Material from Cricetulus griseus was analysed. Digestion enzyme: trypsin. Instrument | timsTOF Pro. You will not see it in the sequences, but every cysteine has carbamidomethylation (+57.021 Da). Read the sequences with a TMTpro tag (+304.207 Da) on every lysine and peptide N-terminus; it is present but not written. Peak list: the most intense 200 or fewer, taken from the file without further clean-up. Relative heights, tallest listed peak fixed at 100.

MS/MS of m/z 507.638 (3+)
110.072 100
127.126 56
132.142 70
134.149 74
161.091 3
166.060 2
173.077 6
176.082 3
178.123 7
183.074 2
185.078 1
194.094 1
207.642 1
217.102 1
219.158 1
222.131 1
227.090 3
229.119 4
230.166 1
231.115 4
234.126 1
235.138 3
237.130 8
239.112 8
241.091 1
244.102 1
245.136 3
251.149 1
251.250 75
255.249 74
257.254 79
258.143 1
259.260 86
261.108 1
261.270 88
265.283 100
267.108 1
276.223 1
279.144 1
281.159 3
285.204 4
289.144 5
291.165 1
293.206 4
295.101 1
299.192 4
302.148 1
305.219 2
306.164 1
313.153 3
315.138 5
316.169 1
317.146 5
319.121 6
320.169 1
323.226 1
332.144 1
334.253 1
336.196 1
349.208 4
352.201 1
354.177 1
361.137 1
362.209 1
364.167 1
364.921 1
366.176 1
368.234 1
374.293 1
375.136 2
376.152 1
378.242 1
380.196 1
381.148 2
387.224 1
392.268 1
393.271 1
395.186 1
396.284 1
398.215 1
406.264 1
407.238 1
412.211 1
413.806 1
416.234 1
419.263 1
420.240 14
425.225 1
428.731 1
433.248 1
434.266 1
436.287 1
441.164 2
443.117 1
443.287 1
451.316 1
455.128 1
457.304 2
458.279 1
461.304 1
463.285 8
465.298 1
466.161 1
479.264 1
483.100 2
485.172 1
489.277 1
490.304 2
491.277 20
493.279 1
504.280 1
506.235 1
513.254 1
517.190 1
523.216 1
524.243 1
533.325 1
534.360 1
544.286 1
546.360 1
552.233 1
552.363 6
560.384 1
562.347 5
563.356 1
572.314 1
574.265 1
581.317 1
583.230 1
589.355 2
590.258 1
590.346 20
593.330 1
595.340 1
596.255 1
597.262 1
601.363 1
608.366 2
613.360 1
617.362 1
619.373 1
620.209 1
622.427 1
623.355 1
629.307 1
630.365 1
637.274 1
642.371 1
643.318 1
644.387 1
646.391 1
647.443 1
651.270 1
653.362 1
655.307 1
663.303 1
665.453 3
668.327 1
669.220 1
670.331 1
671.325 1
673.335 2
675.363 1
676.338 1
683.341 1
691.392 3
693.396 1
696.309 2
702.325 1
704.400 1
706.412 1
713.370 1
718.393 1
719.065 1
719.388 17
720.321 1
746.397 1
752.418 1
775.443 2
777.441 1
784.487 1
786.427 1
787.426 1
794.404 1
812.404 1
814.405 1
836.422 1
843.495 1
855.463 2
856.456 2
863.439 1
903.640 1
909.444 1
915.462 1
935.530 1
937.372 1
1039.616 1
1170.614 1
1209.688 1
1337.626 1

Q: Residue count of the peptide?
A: The peptide has 8 residues.

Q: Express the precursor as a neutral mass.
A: Mass (neutral) 1519.892 Da, computed as (m/z − 1.00728) × 3.

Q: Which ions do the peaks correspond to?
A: 110.072 -> imm H | 127.126 -> tag reporter | 132.142 -> tag reporter | 134.149 -> tag reporter | 366.176 -> int VEH | 420.240 -> b1 | 428.731 -> b5²⁺ | 451.316 -> y1 | 463.285 -> a2 | 479.264 -> int VEHL | 491.277 -> b2 | 534.360 -> y2-H2O | 552.363 -> y2 | 562.347 -> a3 | 590.346 -> b3 | 647.443 -> y3-H2O | 665.453 -> y3 | 691.392 -> a4 | 719.388 -> b4

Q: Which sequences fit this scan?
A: DAVEHLTK, 99%

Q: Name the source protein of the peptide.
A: Golgin subfamily B member 1-like isoform 2 (H671_4g12846, A0A061I3D6), residues 2257 to 2264; number of other genes with the same peptide: 4.

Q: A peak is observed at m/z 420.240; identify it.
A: The ion observed at m/z 420.240 is b1. It represents the first residue (D), charge 1+.